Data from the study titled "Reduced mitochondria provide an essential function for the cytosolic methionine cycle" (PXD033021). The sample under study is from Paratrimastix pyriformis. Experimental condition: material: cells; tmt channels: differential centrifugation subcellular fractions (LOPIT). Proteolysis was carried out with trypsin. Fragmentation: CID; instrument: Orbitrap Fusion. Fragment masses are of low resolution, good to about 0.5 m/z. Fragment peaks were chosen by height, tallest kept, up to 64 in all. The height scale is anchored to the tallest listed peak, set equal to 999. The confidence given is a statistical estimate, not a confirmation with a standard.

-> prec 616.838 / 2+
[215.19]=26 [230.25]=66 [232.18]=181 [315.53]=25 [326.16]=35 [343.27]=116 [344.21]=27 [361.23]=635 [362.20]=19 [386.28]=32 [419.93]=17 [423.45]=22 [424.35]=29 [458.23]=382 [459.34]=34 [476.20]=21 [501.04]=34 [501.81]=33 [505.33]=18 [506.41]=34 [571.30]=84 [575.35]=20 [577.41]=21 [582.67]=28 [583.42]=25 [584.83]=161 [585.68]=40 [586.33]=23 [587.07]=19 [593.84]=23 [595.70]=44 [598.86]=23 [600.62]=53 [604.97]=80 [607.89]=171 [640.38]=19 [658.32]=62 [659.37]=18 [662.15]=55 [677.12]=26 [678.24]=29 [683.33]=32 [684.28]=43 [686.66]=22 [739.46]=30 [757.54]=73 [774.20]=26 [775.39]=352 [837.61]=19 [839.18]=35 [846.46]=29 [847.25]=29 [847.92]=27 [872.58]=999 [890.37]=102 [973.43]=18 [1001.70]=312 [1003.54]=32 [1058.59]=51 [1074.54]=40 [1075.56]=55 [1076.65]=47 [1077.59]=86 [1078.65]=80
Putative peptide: (tmt)-LDLSVDEGR (very high, 99%)
Modified residues: a TMT 6/10/11-plex tag on the N-terminus | Formula: C49[13C]4H90N13[15N]O19 | Matched intensity: 67% | Cleavages seen: 8 of 8 | Protein match: F-box domain-containing protein (PAPYR_6406, A0ABQ8UFI2) | Residues: 221-229 | Taxon: Paratrimastix pyriformis | Neutral mass: 1231.661 Da
Assigned peaks: 215.19 y2-NH3 | 232.18 y2 | 343.27 b1 | 361.23 y3 | 362.20 y3 isotope | 458.23 b2 | 476.20 y4 | 571.30 b3 | 575.35 y5 | 607.89 precursor-H2O^2+ | 640.38 b4-H2O | 658.32 b4 | 659.37 b4 isotope | 739.46 b5-H2O | 775.39 y7 | 872.58 b6 | 890.37 y8 | 1001.70 b7 | 1058.59 b8